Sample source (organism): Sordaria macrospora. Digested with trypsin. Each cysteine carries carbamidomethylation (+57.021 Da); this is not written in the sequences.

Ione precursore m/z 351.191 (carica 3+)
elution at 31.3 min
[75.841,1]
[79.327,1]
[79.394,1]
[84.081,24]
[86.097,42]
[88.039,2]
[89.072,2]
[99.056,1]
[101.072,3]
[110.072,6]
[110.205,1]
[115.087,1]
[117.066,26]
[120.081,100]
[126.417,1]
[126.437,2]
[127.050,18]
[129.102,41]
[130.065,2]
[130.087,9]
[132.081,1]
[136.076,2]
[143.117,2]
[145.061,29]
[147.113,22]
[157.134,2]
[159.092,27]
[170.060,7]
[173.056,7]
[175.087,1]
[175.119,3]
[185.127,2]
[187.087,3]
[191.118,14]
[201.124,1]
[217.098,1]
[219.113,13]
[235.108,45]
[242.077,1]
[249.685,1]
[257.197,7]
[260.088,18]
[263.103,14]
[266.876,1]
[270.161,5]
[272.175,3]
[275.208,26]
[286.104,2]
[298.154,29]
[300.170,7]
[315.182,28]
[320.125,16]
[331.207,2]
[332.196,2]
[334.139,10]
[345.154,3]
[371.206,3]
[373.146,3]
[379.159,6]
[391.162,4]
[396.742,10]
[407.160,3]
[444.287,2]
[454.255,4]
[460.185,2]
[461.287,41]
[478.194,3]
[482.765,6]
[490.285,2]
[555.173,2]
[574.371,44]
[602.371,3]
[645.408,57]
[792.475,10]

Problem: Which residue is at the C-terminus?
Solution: Lysine [K].

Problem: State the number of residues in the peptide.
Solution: Number of residues: 9.

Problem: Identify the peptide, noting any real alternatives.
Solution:
- SGDFALWKK - almost certain

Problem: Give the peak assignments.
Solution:
  147.11 y1 +K
  275.21 y2 +K
  461.29 y3 +W
  574.37 y4 +L
  645.41 y5 +A
  792.48 y6 +F
  396.74 y6++
  454.26 y7++ +D
  482.77 y8++ +G
  145.06 b2 +SG
  260.09 b3 +D
  407.16 b4 +F
  478.19 b5 +A
  129.10 y1-H2O
  130.09 y1-NH3
  257.20 y2-H2O
  127.05 b2-H2O
  242.08 b3-H2O
  460.19 b5-H2O
  117.07 a2
  379.16 a4
  157.13 internal AL-CO
  173.06 internal GD
  185.13 internal AL
  191.12 internal FA-CO
  219.11 internal FA
  235.11 internal DF-CO
  263.10 internal DF
  272.18 internal LW-CO
  300.17 internal LW
  315.18 internal WK
  320.13 internal GDF
  332.20 internal FAL
  334.14 internal DFA
  371.21 internal ALW
  391.16 internal GDFA
  84.08 imm(K-NH3)
  86.10 imm(L/I)
  88.04 imm(D)
  120.08 imm(F)
  159.09 imm(W)

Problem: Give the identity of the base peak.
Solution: The m/z 120.081 peak is imm(F), meaning the immonium ion of phenylalanine.

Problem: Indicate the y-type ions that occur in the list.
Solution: y1, y2, y3, y4, y5, y6, y7 and y8.